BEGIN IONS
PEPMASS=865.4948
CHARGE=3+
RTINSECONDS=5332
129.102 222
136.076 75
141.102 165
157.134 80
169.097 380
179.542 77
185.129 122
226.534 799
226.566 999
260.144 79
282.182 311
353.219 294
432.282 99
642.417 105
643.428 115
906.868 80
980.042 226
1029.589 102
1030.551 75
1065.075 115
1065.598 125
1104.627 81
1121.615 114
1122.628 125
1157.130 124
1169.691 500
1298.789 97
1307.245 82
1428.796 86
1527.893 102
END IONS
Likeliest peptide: IAPALAVGC(cam)TIVMKPSELTPLTALK
Reliability: 90%
Runners-up: none close
Monoisotopic mass: 2593.4587 Da | Error: +1.5 ppm | Bond coverage: 11 of 24 | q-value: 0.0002 | Measured neutral mass: 2593.463 Da | Order not fixed by the main ion series: I1-A2, G8-I11, M13-K14, P15-T19, P20-L21, T22-K25
Marked peaks:
432.282 y4+
642.417 y6+ +PL
1169.691 y11+
1428.796 y13+ +MK
1527.893 y14+ +V
980.042 y18++
1029.589 y19++ +V
1065.075 y20++ +A
1121.615 y21++ +L
1157.130 y22++ +A
185.129 b2+ +IA
282.182 b3+ +P
353.219 b4+ +A
129.102 y1-H2O+
157.134 a2+

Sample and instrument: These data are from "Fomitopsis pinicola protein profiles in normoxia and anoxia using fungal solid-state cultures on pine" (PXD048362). Organism: Fomitopsis pinicola. Proteolysis was carried out with trypsin. Acquisition instrument: Orbitrap Exploris 480.